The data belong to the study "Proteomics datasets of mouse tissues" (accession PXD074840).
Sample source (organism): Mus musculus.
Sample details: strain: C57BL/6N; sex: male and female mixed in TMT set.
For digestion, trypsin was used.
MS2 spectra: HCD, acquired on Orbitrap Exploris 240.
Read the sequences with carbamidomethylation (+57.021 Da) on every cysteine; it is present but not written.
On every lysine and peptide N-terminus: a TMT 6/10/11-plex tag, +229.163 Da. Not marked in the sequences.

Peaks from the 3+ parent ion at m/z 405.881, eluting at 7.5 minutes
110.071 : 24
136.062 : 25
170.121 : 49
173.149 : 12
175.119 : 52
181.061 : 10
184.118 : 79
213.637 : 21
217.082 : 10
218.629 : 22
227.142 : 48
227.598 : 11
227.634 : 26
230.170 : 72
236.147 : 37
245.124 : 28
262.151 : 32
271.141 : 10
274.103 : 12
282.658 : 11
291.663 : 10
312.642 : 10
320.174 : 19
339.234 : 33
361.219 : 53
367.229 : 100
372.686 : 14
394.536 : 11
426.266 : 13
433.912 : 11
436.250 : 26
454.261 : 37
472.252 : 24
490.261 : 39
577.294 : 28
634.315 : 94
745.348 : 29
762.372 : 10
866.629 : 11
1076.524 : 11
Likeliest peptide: HSQGSEVSR (prob. 99%)
Chemical formula: C46[13C]4H83N16[15N]O18; Monoisotopic mass: 1214.6207 Da; Share of listed intensity explained: 76%; Backbone bonds with an ion: 8 of 8; Source protein: Myomesin-1 (Myom1, Q62234); Location: 87-95; Precursor neutral mass: 1214.621 Da; Stretches of unproven order: none
Annotation: H immonium (110.071) | y1 (175.119) | b1²⁺ (184.118) | SE internal (217.082) | b2-H2O²⁺ (218.629) | b2²⁺ (227.634) | intact tag (230.170) | y2-NH3 (245.124) | y2 (262.151) | GSE internal (274.103) | b3-H2O²⁺ (282.658) | b3²⁺ (291.663) | b4²⁺ (320.174) | a1 (339.234) | y3 (361.219) | b1 (367.229) | y7-H2O²⁺ (372.686) | a2 (426.266) | b2-H2O (436.250) | b2 (454.261) | y4-H2O (472.252) | y4 (490.261) | y5 (577.294) | y6 (634.315) | y7-NH3 (745.348) | y7 (762.372)